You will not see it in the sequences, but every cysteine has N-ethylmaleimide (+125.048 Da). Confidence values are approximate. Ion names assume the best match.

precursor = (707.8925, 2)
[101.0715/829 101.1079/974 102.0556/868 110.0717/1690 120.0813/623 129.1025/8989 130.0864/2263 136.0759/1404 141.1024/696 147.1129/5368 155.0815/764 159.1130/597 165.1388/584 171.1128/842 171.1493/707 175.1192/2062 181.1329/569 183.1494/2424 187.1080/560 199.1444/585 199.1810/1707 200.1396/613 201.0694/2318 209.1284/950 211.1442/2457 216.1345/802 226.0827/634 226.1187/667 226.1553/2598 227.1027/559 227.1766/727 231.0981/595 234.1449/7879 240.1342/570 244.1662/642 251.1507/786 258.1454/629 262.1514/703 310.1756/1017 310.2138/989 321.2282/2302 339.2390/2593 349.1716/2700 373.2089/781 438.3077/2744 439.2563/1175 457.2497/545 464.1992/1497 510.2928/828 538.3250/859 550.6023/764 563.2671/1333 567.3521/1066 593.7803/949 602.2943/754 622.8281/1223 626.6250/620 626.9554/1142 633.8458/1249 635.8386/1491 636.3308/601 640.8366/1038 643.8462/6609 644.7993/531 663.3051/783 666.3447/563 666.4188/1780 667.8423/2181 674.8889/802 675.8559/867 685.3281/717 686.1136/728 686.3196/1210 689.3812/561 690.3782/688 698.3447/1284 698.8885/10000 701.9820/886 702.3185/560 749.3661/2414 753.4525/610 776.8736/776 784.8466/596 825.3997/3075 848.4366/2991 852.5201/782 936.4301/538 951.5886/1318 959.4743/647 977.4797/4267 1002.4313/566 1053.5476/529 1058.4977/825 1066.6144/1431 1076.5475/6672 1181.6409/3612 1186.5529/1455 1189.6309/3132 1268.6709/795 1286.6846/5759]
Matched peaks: 147.1129 [y1 +K] | 234.1449 [y2 +S] | 349.1716 [y3 +D] | 464.1992 [y4 +D] | 563.2671 [y5 +V] | 749.3661 [y7 +SV] | 848.4366 [y8 +V] | 977.4797 [y9 +E] | 1076.5475 [y10 +V] | 1189.6309 [y11 +I] | 1286.6846 [y12 +P] | 643.8462 [y12(2+)] | 226.1553 [b2 +KP] | 339.2390 [b3 +I] | 438.3077 [b4 +V] | 567.3521 [b5 +E] | 666.4188 [b6 +V] | 753.4525 [b7 +S] | 852.5201 [b8 +V] | 951.5886 [b9 +V] | 1066.6144 [b10 +D] | 1181.6409 [b11 +D] | 1268.6709 [b12 +S] | 129.1025 [y1-H2O] | 130.0864 [y1-NH3] | 216.1345 [y2-H2O] | 959.4743 [y9-H2O] | 209.1284 [b2-NH3] | 321.2282 [b3-H2O] | 101.1079 [a1] | 698.8885 [prec-H2O(2+)] | 159.1130 [internal-VS-CO] | 171.1493 [internal-VV-CO] | 183.1494 [internal-PI-CO] | 187.1080 [internal-VS] | 199.1444 [internal-VV] | 211.1442 [internal-PI] | 310.2138 [internal-PIV] | 439.2563 [internal-PIVE] | 538.3250 [internal-PIVEV] | 102.0556 [imm(E)]
Best candidate: KPIVEVSVVDDSK - near certain, 99%
Modifications: none; Precursor mass error: -0.8 ppm; Explained intensity: 66%; Cleavages seen: 12 of 12; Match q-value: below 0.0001; Protein: Muscle-specific protein 300 kDa, isoform G (Msp300, M9MRJ4); Taxon: Drosophila melanogaster

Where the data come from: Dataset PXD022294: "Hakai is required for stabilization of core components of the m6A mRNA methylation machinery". Organism(s): Drosophila melanogaster. Recorded for this sample: strain: S2R+; material: cells; genotype: control knockdown (lacZ dsRNA). The proteins were cleaved with trypsin. Instrument used: Q Exactive Plus. Fragmentation used: HCD.